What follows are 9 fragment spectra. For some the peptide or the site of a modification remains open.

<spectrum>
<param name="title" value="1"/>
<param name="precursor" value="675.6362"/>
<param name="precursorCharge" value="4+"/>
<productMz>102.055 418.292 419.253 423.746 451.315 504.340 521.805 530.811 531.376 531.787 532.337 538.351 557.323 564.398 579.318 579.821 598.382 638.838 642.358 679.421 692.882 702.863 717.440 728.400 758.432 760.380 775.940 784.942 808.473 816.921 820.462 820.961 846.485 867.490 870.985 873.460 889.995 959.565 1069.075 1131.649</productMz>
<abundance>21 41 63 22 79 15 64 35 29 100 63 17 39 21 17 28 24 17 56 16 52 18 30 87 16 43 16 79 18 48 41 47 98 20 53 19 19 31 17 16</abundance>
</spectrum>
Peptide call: (itraq8)-IIADEITAIATPVSGIEDLK(itraq8), carrying a sodium ion in place of a proton (+21.982 Da) at an undetermined site (good, 90%)
Interpreted peaks: 451.32: y1 +K(itraq8) | 564.40: y2 +L | 679.42: y3 +D | 642.36: y9²⁺ | 692.88: y10²⁺ +T | 728.40: y11²⁺ +A | 784.94: y12²⁺ +I | 820.46: y13²⁺ +A | 870.99: y14²⁺ +T | 418.29: b1 +(itraq8)-I | 531.38: b2 +I | 717.44: b4 +AD | 846.49: b5 +E | 959.57: b6 +I | 1131.65: b8 +TA | 775.94: y12-H2O²⁺ | 102.06: Imm-E | 820.96: y13²⁺+i

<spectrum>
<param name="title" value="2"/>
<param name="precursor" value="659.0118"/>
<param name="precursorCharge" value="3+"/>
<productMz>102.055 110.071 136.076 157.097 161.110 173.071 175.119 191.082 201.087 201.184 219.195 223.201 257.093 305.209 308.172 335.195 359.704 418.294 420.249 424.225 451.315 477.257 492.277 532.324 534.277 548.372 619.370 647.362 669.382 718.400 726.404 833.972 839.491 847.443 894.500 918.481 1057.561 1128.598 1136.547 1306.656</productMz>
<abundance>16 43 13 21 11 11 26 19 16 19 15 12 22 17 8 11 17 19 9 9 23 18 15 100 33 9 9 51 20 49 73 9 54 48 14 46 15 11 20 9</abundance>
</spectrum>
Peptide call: (itraq8)-GDGIAEAW(diox)LGHPIFR (good, 90%)
Interpreted peaks: 175.12: y1 +R | 532.32: y4 +PIF | 669.38: y5 +H | 335.20: y5²⁺ | 726.40: y6 +G | 839.49: y7 +L | 420.25: y7²⁺ | 1057.56: y8 +W(diox) | 1128.60: y9 +A | 477.26: b2 +(itraq8)-GD | 534.28: b3 +G | 647.36: b4 +I | 718.40: b5 +A | 847.44: b6 +E | 918.48: b7 +A | 1136.55: b8 +W(diox) | 1306.66: b10 +LG | 619.37: a4 | 201.09: internal AE | 308.17: internal LGH | 102.06: Imm-E | 110.07: Imm-H

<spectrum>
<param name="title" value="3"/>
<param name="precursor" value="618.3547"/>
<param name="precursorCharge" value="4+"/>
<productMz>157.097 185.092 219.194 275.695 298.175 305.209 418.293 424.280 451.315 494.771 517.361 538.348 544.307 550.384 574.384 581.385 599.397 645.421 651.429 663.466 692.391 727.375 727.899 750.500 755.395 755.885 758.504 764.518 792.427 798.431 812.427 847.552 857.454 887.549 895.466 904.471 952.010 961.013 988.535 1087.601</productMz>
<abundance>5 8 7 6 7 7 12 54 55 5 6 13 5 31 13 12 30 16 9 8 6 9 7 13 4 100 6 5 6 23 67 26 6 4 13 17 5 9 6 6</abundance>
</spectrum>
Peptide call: (itraq8)-LVGALEEATQDGIPSLVK(itraq8), carrying a sodium ion in place of a proton (+21.982 Da) at an undetermined site (good, 90%)
Interpreted peaks: 451.32: y1 +K(itraq8) | 550.38: y2 +V | 275.70: y2²⁺ | 663.47: y3 +L | 750.50: y4 +S | 847.55: y5 +P | 424.28: y5²⁺ | 692.39: y10²⁺ | 727.90: y11²⁺ +A | 792.43: y12²⁺ +E | 418.29: b1 +(itraq8)-L | 517.36: b2 +V | 574.38: b3 +G | 645.42: b4 +A | 758.50: b5 +L | 887.55: b6 +E | 157.10: internal VG | 185.09: internal PS | 298.18: internal IPS | 305.21: intact tag

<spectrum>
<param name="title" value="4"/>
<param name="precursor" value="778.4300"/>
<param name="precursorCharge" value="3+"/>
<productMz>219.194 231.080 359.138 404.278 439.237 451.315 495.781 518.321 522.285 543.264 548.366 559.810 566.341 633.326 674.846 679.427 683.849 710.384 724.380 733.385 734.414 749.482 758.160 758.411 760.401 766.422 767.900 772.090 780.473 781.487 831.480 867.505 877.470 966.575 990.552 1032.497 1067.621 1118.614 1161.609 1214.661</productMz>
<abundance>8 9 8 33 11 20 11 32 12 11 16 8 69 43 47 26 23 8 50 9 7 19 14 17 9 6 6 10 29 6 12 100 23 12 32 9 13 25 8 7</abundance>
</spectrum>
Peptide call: (itraq8)-VNPFDIQM(ox)TVSTIDK(itraq8) picked at isotope +1 (firm, 99%)
Interpreted peaks: 451.32: y1 +K(itraq8) | 566.34: y2 +D | 679.43: y3 +I | 780.47: y4 +T | 867.51: y5 +S | 966.58: y6 +V | 1067.62: y7 +T | 1214.66: y8 +M(ox) | 404.28: b1 +(itraq8)-V | 518.32: b2 +N | 877.47: b5 +PFD | 990.55: b6 +I | 1118.61: b7 +Q | 772.09: precursor-H2O³⁺

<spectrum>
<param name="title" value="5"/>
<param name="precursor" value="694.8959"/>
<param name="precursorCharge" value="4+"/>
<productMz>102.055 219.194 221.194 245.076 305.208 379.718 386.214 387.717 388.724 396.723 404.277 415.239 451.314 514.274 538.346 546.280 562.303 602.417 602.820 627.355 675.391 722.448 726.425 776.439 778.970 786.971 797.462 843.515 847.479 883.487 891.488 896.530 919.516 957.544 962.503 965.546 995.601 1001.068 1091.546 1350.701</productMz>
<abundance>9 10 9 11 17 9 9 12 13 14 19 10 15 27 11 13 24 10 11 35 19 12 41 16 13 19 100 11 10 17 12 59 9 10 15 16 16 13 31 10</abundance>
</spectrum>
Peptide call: no reliable match

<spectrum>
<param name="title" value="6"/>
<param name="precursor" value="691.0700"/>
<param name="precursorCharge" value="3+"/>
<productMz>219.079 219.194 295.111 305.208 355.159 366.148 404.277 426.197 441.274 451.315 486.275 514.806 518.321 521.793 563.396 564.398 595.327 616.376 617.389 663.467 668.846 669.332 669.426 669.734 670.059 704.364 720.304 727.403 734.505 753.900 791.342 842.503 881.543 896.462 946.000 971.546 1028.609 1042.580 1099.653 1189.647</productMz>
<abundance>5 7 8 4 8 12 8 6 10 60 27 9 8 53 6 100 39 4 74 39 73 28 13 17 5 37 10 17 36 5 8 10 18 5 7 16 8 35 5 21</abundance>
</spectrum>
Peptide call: (itraq8)-VNVPQEAFM(ox)AVLK(itraq8) picked at isotope +1 (firm, 99%)
Interpreted peaks: 451.32: y1 +K(itraq8) | 564.40: y2 +L | 663.47: y3 +V | 734.51: y4 +A | 881.54: y5 +M(ox) | 441.27: y5²⁺ | 1028.61: y6 +F | 514.81: y6²⁺ | 1099.65: y7 +A | 727.40: y10²⁺ +PQE | 404.28: b1 +(itraq8)-V | 518.32: b2 +N | 617.39: b3 +V | 842.50: b5 +PQ | 971.55: b6 +E | 1042.58: b7 +A | 1189.65: b8 +F | 219.08: internal M(ox)A | 295.11: internal FM(ox) | 355.16: internal PQE | 366.15: internal AFM(ox) | 426.20: internal PQEA | 720.30: internal PQEAFM(ox)

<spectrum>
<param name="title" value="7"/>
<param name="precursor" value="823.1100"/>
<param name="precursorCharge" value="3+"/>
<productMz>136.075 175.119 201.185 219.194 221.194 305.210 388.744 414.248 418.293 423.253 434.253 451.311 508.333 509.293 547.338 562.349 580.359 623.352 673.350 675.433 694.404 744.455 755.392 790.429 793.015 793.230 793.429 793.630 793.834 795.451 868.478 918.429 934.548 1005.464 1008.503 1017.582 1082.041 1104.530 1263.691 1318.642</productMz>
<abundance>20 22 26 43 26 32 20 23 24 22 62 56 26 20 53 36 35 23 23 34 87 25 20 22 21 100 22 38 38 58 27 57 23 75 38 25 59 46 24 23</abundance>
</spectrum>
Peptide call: (itraq8)-GTVITSATLDVVSPETWETR picked at isotope +1 (good, 90%)
Interpreted peaks: 175.12: y1 +R | 918.43: y7 | 1005.46: y8 +S | 1104.53: y9 +V | 562.35: b3 +(itraq8)-GTV | 675.43: b4 +I | 934.55: b7 +TSA | 1017.58: b8-H2O | 305.21: intact tag

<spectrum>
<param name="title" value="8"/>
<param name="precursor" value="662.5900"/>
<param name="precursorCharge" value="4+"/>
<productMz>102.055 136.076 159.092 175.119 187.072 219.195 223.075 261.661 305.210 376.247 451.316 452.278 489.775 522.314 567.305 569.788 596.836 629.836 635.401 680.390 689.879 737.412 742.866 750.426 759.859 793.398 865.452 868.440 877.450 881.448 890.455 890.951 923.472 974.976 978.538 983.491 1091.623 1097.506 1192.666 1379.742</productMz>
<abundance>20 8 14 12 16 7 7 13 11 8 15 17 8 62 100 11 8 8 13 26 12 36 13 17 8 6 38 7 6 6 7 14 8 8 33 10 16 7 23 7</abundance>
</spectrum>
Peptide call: (itraq8)-FDLGEGNTEWTLLDDLPIHR picked at isotope +2 (good, 95%)
Interpreted peaks: 175.12: y1 +R | 522.31: y4 +PIH | 261.66: y4²⁺ | 635.40: y5 +L | 750.43: y6 +D | 865.45: y7 +D | 978.54: y8 +L | 489.78: y8²⁺ | 1091.62: y9 +L | 1192.67: y10 +T | 596.84: y10²⁺ | 689.88: y11²⁺ +W | 890.46: y15²⁺ | 983.49: y17²⁺ +GE | 452.28: b1 +(itraq8)-F | 567.31: b2 +D | 680.39: b3 +L | 737.41: b4 +G | 923.47: b6 +EG | 881.45: y15-H2O²⁺ | 974.98: y17-NH3²⁺ | 187.07: internal GE | 102.06: Imm-E | 159.09: Imm-W | 305.21: intact tag | 890.95: y15²⁺+i

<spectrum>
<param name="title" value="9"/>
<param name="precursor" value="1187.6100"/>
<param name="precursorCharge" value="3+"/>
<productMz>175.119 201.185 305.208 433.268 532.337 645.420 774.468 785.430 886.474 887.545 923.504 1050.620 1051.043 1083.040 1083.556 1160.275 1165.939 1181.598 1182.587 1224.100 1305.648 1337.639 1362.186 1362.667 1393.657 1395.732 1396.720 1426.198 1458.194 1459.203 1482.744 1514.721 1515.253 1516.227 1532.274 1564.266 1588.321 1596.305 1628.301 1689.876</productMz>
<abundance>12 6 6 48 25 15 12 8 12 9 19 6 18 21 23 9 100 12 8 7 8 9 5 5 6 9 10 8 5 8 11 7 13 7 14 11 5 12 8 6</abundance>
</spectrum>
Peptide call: (itraq8)-QVIELYTEDGM(ox)DRPFFAVIETPGSGNVVR picked at isotope +1 (good, 90%)
Interpreted peaks: 175.12: y1 +R | 785.43: y8 | 886.47: y9 +T | 1689.88: y16 | 923.50: y17²⁺ +R | 1083.04: y20²⁺ +GM(ox)D | 1393.66: y25²⁺ | 1458.19: y26²⁺ +E | 1514.72: y27²⁺ +I | 1564.27: y28²⁺ +V | 433.27: b1 +(itraq8)-Q | 532.34: b2 +V | 645.42: b3 +I | 774.47: b4 +E | 887.55: b5 +L | 1050.62: b6 +Y | 1395.73: b9 +TED | 1051.04: y20-CH4SO²⁺ | 1426.20: y26-CH4SO²⁺ | 1482.74: y27-CH4SO²⁺ | 1532.27: y28-CH4SO²⁺ | 1165.94: precursor-CH4SO³⁺ | 1181.60: precursor-NH3³⁺

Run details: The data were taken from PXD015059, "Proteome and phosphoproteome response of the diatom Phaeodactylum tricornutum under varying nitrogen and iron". Biological source: Phaeodactylum tricornutum. Digestion was done with trypsin. What were the spectra measured on? LTQ Orbitrap Velos.